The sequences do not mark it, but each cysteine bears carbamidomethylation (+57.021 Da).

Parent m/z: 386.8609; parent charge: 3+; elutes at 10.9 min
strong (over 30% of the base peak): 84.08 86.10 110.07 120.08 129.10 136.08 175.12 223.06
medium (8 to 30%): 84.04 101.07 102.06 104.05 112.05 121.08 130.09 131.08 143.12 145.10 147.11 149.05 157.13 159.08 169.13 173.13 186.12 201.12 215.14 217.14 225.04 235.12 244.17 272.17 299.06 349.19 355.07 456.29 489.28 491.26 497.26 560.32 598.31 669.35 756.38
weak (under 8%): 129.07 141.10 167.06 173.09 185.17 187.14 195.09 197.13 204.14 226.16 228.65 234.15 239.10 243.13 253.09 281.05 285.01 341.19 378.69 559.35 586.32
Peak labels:
ion	m/z
y(1)	175.12
y(4)	497.26
y(5)	598.31
y(6)	669.35
y(7)	756.38
y(7)^2	378.69
b(2)	159.08
a(2)	131.08
a(3)	244.17
Imm-L/I	86.10
Imm-M	104.05
Imm-H	110.07
Top candidate: ASIMSATNAHR (very high, 99%)
PTMs: none
Formula: C46H79N17O16S
Theoretical neutral mass: 1157.5611 Da
Precursor error: -0.2 ppm
Matched intensity: 27%
Bond coverage: 6 of 10
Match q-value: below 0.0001
Precursor neutral mass: 1157.561 Da
Residues the ladder does not order: A1-S2, I3-M4, N8-H10

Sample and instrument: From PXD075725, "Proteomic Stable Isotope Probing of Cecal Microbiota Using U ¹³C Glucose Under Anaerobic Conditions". Proteolysis: trypsin. The mass spectrometer used was Orbitrap Fusion Lumos, with HCD as the fragmentation method.